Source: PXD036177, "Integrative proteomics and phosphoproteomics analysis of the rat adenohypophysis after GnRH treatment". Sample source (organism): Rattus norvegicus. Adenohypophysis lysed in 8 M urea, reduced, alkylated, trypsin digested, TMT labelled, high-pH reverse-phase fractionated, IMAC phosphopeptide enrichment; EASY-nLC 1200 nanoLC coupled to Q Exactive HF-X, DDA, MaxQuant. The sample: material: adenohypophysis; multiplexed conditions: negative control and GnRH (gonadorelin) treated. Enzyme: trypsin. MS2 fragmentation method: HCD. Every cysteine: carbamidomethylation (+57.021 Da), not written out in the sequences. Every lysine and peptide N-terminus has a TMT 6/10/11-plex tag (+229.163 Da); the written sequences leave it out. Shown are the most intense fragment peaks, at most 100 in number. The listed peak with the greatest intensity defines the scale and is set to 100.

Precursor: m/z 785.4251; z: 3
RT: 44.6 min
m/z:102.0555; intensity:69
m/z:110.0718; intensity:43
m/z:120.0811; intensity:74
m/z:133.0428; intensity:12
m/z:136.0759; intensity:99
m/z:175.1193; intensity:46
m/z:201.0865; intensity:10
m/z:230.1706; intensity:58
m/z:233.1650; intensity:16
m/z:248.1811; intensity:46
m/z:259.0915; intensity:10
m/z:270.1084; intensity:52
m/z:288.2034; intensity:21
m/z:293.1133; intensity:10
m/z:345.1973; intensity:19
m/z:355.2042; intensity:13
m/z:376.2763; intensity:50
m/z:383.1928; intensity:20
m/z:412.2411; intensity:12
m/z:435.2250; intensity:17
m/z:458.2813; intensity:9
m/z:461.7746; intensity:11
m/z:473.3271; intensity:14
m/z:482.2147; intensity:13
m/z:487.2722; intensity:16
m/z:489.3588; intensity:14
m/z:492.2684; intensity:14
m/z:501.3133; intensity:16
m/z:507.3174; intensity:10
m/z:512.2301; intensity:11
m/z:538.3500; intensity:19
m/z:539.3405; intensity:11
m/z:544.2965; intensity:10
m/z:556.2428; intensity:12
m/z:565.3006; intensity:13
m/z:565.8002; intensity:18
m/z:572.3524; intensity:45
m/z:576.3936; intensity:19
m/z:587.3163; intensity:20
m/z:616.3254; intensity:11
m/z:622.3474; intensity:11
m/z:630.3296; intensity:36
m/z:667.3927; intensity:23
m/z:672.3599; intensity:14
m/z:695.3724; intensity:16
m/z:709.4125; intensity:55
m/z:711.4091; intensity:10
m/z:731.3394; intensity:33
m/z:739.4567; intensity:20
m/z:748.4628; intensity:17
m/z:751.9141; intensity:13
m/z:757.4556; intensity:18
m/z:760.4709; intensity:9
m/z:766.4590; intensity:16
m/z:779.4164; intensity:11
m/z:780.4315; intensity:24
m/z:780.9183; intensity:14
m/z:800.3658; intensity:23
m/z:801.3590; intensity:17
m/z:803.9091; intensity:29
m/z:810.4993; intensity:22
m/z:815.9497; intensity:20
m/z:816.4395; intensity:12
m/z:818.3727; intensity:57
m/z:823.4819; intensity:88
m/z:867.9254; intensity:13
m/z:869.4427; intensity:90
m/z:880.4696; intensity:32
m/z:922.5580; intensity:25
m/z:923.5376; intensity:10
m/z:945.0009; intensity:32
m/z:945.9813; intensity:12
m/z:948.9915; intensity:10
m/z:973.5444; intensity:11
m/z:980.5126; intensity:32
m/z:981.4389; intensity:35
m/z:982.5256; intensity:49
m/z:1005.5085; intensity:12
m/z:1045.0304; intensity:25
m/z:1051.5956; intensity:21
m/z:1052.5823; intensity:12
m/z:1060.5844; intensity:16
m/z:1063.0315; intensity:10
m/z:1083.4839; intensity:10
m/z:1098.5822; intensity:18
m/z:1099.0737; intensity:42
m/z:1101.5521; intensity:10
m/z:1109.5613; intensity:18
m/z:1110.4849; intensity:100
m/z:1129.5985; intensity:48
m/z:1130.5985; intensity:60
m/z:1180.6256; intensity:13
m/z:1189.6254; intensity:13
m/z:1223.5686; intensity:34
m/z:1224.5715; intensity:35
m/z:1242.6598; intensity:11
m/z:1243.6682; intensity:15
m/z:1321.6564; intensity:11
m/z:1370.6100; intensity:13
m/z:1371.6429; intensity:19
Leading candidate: DISAMEEEKDQLMK (prob. 0.90)
Modified residues: only the fixed ones; Error: +2.4 ppm; Explained intensity: 12%; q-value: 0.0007; Species: Rattus norvegicus; Order taken from the database: S3-D10
Fragment assignments: 102.06 (Imm-E), 230.17 (tag ion), 345.20 (b1+), 376.28 (y1+), 458.28 (b2+), 507.32 (y2+), 748.46 (y4+), 779.42 (precursor-H2O+++), 803.91 (b10++), 867.93 (b11++), 948.99 (y12++)
Likely also present: QEEDSYEIFICHANVIR/3 at m/z 784.72, with 175.12 (y1+), 288.20 (y2+), 487.27 (b2+), 501.31 (y4+), 572.35 (y5+), 709.41 (y6+), 731.34 (b4+), 818.37 (b5+), 869.44 (y7+), 981.44 (b6+), 982.53 (y8+), 1110.48 (b7+), 1129.60 (y9+), 1223.57 (b8+)